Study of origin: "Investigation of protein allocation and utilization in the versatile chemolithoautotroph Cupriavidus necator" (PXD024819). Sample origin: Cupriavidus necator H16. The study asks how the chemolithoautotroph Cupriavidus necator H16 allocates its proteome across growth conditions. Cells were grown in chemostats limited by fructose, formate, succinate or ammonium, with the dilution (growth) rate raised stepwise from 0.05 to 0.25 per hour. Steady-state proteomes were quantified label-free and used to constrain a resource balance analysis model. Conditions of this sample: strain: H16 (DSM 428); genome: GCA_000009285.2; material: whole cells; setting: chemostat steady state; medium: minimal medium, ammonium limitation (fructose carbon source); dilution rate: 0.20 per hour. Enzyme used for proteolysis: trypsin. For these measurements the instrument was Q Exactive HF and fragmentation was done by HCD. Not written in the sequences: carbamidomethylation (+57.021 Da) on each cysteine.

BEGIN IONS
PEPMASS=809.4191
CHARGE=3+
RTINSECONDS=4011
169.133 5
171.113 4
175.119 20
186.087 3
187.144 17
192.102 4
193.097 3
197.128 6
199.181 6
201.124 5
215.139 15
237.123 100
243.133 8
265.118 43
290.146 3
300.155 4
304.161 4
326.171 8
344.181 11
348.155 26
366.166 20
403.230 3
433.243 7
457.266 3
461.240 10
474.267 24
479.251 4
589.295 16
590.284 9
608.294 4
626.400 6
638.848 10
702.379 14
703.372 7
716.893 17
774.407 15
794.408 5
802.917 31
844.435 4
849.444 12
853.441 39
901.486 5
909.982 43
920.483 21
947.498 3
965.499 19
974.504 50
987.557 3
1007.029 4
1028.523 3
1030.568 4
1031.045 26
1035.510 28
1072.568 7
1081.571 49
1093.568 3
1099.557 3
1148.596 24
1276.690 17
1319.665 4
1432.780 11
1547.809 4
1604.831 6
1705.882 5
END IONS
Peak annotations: 175.119 -> y1 | 290.146 -> y2 | 403.230 -> y3 | 474.267 -> y4 | 589.295 -> y5 | 702.379 -> y6 | 849.444 -> y7 | 920.483 -> y8 | 1035.510 -> y9 | 1148.596 -> y10 | 1276.690 -> y11 | 638.848 -> y11^2+ | 1432.780 -> y13 | 716.893 -> y13^2+ | 1547.809 -> y14 | 774.407 -> y14^2+ | 1604.831 -> y15 | 802.917 -> y15^2+ | 1705.882 -> y16 | 853.441 -> y16^2+ | 909.982 -> y17^2+ | 974.504 -> y18^2+ | 1031.045 -> y19^2+ | 1081.571 -> y20^2+ | 265.118 -> b2 | 366.166 -> b3 | 479.251 -> b4 | 608.294 -> b5 | 794.408 -> y15-17^2+ | 844.435 -> y16-18^2+ | 965.499 -> y18-18^2+ | 1072.568 -> y20-18^2+ | 348.155 -> b3-18 | 461.240 -> b4-18 | 590.284 -> b5-18 | 703.372 -> b6-18 | 237.123 -> a2 | 187.144 -> int. TI-28 | 197.128 -> int. TI-18 | 215.139 -> int. TI | 243.133 -> int. IE | 300.155 -> int. LDA | 326.171 -> int. TIE-18 | 344.181 -> int. TIE | 457.266 -> int. TIEL
Peptide call: TYTIELTGN[Deamidated]GVKLDAFLDAIDR (very high, 99%)
Elemental formula: C108H172N26O37; Theoretical neutral mass: 2425.2377 Da; Precursor error: -0.9 ppm; Explained intensity: 91%; Cleavages seen: 19 of 21; Protein: Acetolactate synthase small subunit (ilvH, Q0KCU3); Residues: 119-140; Organism: Cupriavidus necator; Neutral mass: 2425.235 Da; Residues whose order the peaks leave open: T1-Y2, G10-V11